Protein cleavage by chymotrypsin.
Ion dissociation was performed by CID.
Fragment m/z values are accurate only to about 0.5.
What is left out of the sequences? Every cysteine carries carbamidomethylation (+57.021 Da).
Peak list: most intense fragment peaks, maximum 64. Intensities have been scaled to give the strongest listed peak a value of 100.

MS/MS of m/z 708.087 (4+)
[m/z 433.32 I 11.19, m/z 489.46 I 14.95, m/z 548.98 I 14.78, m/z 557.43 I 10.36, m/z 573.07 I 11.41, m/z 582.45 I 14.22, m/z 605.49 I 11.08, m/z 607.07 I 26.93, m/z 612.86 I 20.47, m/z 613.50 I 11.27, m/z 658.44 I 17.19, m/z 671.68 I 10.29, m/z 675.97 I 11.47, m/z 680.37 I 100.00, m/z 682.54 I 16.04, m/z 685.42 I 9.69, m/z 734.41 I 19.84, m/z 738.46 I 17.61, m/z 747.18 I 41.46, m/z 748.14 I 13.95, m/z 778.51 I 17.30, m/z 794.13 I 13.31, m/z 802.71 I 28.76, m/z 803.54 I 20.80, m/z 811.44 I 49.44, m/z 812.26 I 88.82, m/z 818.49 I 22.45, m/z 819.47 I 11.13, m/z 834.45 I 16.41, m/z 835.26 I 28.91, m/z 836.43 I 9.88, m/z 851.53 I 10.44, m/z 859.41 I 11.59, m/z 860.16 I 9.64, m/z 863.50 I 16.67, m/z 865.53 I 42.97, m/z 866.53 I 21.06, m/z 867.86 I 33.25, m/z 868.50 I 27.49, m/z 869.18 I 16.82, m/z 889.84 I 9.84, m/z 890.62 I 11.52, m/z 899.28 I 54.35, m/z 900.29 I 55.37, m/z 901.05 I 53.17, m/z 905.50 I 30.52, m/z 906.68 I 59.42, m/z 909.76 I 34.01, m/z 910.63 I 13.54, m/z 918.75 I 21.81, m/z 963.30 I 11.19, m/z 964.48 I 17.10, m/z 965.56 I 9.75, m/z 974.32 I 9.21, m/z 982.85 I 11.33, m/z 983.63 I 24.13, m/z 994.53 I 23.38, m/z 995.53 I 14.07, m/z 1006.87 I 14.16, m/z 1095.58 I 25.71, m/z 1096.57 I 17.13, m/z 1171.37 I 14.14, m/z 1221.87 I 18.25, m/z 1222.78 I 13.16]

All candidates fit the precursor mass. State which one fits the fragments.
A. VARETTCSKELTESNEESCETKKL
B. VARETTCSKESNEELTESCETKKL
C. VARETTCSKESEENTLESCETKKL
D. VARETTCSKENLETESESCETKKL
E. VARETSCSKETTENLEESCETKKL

Answer: B
Counting the matched b and y ions gives 23 for A, 28 for B, 24 for C, 24 for D and 17 for E.

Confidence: 0.99
Peak labels: 489.46 = y4, 778.51 = y6, 865.53 = y7, 433.32 = y7++, 994.53 = y8, 1095.58 = y9, 834.45 = y14++, 899.28 = y15++, 963.30 = y16++, 1006.87 = y17++, 557.43 = b5, 658.44 = b6, 818.49 = b7, 905.50 = b8, 682.54 = b12++, 747.18 = b13++, 811.44 = b14++, 867.86 = b15++, 918.75 = b16++, 1221.87 = b21++, 900.29 = b23+++, 819.47 = b7 13C, 866.53 = y7 13C, 995.53 = y8 13C, 1096.57 = y9 13C